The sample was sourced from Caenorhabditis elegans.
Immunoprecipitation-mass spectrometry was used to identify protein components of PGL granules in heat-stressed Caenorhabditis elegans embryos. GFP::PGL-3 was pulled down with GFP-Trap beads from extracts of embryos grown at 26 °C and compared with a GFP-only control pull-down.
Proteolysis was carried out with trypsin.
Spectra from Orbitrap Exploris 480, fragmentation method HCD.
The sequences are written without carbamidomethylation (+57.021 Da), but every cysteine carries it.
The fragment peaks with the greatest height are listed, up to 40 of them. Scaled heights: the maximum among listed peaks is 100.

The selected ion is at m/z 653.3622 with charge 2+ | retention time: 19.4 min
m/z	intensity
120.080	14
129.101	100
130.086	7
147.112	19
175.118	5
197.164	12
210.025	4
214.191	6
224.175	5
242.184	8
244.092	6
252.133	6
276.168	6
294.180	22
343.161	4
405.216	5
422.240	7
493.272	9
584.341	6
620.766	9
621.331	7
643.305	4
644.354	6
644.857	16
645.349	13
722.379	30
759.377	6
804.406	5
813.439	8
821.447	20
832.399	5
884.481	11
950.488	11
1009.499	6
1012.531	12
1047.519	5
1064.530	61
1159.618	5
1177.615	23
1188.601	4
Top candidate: KINEVTQAQFK - almost certain
Modified residues: none
Chemical formula: C58H96N16O18
Calculated mass: 1304.7089 Da
Mass error: +0.8 ppm
Matched intensity: 81%
Backbone bonds with an ion: 10 of 10
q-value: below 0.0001
Protein match: Ectopic P granules protein 2 (epg-2, Q95XR4)
Protein positions: 569-579
Order not fixed by the main ion series: none
Explained peaks:
mz,ion
129.101,y_1-H2O
1064.530,y_9
722.379,y_6
1177.615,y_10
294.180,y_2
821.447,y_7
147.112,y_1
120.080,immonium F
1012.531,b_9
884.481,b_8
950.488,y_8
493.272,y_4
813.439,b_7
242.184,b_2
422.240,y_3
621.331,y_5
130.086,y_1-NH3
276.168,y_2-H2O
214.191,a_2
644.354,precursor-H2O++
584.341,b_5
244.092,int(NE)
224.175,b_2-H2O
1159.618,b_10
405.216,y_3-NH3
343.161,int(NEV)